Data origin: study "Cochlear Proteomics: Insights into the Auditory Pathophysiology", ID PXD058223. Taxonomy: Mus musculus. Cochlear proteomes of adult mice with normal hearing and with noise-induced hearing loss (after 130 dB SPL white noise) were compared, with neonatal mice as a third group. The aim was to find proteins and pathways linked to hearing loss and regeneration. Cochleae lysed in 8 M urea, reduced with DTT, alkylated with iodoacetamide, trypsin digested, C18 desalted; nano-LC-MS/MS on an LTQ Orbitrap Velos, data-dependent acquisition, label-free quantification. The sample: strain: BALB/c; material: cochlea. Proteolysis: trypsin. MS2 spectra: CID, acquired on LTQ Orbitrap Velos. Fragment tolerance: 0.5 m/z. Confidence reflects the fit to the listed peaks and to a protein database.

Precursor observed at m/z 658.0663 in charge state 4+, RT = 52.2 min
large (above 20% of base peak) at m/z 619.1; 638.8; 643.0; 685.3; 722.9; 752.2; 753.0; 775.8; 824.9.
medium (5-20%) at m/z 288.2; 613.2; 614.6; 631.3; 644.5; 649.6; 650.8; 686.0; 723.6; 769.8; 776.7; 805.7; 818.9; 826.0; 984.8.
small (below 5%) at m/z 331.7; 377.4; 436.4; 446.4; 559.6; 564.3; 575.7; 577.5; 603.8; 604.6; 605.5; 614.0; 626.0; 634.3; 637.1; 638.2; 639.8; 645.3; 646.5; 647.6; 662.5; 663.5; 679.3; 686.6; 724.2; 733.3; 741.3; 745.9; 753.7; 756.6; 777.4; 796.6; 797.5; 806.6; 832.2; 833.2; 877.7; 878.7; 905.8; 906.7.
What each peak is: 752.2 = b13^2 or y18^3; 775.8 = y19^3; 685.3 = y11^2 or y16^3; 722.9 = y17^3; 288.2 = b3-H2O; 377.4 = b4; 662.5 = y5
Leading candidate: GTFASLSELH(+57.02)C(+57.02)DKLHVDPENFR (less likely); or GTFASLSELHC(+57.02)DKLH(+57.02)VDPENFR (less likely); or GTFASLSE(+57.02)LHC(+57.02)DKLHVDPENFR (less likely); or GTFASLSELHC(+57.02)D(+57.02)KLHVDPENFR (less likely)
The peaks do not settle the modification site.